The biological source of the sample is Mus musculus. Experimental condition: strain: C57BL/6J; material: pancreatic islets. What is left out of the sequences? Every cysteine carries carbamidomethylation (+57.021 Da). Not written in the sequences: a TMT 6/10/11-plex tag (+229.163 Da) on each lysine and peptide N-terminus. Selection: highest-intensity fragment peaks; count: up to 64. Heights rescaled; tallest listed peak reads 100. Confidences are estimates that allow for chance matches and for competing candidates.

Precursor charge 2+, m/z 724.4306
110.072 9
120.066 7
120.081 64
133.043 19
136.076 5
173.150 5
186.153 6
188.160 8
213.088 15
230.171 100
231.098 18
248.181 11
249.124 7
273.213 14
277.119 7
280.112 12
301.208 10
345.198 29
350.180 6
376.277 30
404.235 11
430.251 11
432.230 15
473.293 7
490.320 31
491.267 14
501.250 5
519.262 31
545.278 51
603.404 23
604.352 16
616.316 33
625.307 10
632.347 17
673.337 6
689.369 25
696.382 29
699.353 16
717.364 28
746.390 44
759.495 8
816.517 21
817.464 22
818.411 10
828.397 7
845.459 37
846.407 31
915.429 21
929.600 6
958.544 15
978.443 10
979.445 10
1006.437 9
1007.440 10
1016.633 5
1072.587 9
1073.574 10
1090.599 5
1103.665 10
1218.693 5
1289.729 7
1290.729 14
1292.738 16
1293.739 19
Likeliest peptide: N[Deamidated]SSLGGVINK
Posterior probability: 0.99
Modified residues: deamidation on N1
Calculated monoisotopic mass: 1446.8448 Da
Precursor error: +1.3 ppm
Cleavages seen: 9 of 9
Protein match: CMP-N-acetylneuraminate-beta-galactosamide-alpha-2,3-sialyltransferase 4 (St3gal4, Q91Y74)
Neutral mass: 1446.847 Da
Peaks accounted for:
m/z 230.17: cleaved tag
m/z 345.20: b1
m/z 376.28: y1
m/z 404.24: a2
m/z 432.23: b2
m/z 473.29: y2-17
m/z 490.32: y2
m/z 491.27: a3
m/z 501.25: b3-18
m/z 519.26: b3
m/z 603.40: y3
m/z 604.35: a4
m/z 632.35: b4
m/z 689.37: b5
m/z 746.39: b6
m/z 759.50: y5
m/z 816.52: y6
m/z 817.46: a7
m/z 845.46: b7
m/z 929.60: y7
m/z 958.54: b8
m/z 1016.63: y8
m/z 1072.59: b9
m/z 1073.57: b9 isotope
m/z 1103.67: y9